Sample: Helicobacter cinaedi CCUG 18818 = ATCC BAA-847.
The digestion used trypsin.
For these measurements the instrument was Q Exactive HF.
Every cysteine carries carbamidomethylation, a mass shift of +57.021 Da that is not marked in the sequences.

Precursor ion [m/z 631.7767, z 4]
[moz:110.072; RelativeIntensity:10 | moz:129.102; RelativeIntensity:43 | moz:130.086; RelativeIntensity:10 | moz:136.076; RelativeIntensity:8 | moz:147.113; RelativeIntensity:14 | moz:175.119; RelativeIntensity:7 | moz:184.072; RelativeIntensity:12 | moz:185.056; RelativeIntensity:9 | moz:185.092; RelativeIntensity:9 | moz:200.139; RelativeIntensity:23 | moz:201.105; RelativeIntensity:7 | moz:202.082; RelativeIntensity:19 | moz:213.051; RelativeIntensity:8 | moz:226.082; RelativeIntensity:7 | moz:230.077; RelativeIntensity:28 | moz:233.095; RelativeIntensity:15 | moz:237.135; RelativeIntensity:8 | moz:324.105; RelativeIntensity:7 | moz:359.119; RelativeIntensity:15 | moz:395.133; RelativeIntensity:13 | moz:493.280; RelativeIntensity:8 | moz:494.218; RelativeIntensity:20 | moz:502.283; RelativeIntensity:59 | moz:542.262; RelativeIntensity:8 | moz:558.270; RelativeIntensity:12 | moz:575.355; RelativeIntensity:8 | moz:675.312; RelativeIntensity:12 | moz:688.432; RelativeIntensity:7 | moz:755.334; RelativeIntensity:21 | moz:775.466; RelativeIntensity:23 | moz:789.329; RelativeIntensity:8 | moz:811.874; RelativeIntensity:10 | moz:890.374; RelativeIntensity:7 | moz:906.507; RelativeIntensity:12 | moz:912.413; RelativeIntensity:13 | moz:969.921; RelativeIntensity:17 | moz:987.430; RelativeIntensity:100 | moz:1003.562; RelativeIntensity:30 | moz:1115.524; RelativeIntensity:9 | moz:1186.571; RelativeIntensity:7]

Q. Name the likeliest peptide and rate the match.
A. NDENLDSNLCYAKPTSCHTER [near certain, 99%]

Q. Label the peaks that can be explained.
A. 110.072 -> imm. H; 136.076 -> imm. Y; 175.119 -> y1; 200.139 -> int. AK; 202.082 -> a2; 213.051 -> b2-NH3; 230.077 -> b2; 359.119 -> b3; 494.218 -> y8++; 542.262 -> y4; 558.270 -> y9++; 675.312 -> y11++; 755.334 -> y12++; 789.329 -> y6; 811.874 -> y13++; 890.374 -> y7; 912.413 -> y15++; 969.921 -> y16++; 987.430 -> y8; 1115.524 -> y9; 1186.571 -> y10

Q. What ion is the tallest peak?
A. At m/z 987.430 the ion is y8, which denotes the last 8 residues (PTSCHTER), charge 1+.

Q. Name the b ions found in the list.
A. b2 and b3.

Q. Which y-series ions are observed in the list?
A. y1, y4, y6, y7, y8, y9, y10, y11, y12, y13, y15 and y16.